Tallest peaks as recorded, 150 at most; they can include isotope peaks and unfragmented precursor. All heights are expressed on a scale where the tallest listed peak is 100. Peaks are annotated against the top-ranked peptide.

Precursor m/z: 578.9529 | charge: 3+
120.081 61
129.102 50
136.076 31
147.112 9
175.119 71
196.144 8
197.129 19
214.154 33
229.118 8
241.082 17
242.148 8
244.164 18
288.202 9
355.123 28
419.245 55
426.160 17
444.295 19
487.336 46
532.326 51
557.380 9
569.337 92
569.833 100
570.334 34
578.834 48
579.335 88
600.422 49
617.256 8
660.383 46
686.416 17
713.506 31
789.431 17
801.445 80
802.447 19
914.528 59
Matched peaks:
- 175.12: y1+
- 419.25: y3+
- 532.33: y4+
- 660.38: y5+
- 789.43: y6+
- 288.20: y2+
- 617.26: b5+
Assignment: MQDLELSEEQIMIR (99%)
Molecular formula: C72H123N19O26S2 | Theoretical neutral mass: 1733.8328 Da | Matched intensity: 20% | Backbone bonds with an ion: 7 of 13 | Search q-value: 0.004 | Organism: Pseudomonas putida | Residues whose order the peaks leave open: M1-E5, L6-E8

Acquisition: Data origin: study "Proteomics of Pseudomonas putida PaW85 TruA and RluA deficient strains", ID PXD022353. The origin of the sample is Pseudomonas putida KT2440. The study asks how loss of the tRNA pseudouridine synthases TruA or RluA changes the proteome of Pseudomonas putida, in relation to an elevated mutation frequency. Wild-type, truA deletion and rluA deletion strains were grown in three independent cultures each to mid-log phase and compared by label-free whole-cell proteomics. Experimental condition: strain: PaW85 (KT2440 isogenic); material: whole cells; genotype: truA deletion; medium: M9 glucose + casamino acids; time: mid-log phase. The digestion used trypsin. Instrument used: LTQ Orbitrap XL.